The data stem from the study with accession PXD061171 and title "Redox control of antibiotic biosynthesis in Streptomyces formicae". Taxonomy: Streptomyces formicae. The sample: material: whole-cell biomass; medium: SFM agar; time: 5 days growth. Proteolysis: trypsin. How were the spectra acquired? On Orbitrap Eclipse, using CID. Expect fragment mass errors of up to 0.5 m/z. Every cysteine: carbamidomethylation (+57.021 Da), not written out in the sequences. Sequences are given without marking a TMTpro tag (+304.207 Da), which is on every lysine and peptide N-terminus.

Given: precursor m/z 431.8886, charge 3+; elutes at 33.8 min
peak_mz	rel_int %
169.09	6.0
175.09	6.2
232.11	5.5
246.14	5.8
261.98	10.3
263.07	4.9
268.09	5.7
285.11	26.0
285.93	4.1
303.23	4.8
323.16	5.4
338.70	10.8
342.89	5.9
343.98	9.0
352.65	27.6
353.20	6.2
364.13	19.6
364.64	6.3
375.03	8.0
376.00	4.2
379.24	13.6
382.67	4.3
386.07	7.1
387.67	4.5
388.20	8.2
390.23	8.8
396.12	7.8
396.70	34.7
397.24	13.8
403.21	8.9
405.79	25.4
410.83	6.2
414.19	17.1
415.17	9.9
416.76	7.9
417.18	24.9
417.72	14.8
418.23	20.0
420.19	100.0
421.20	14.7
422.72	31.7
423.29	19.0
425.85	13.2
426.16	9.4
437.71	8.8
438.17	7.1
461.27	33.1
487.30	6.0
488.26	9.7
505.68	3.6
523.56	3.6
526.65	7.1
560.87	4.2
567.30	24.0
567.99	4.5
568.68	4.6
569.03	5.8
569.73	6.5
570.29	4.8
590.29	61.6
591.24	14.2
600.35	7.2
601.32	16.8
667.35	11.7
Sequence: DFHEASQR
P(correct): 99%
Modified residues: only the fixed ones; Elemental formula: C49[13C]7H85N15[15N]2O18; Theoretical neutral mass: 1292.6434 Da; Matched intensity: 45%; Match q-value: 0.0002; Protein match: Xaa-Pro aminopeptidase (KY5_7929, A0A291QN39); Position in protein: 340-347; Protein's organism: Streptomyces formicae; Order taken from the database: none
Annotation:
175.09 → y1
285.11 → y2-H2O
303.23 → y2
352.65 → b3++
364.13 → y6++
390.23 → y3
417.18 → b4++
420.19 → b1
421.20 → b1 isotope
426.16 → precursor-H2O+++
437.71 → y7++
461.27 → y4
567.30 → b2
590.29 → y5
591.24 → y5 isotope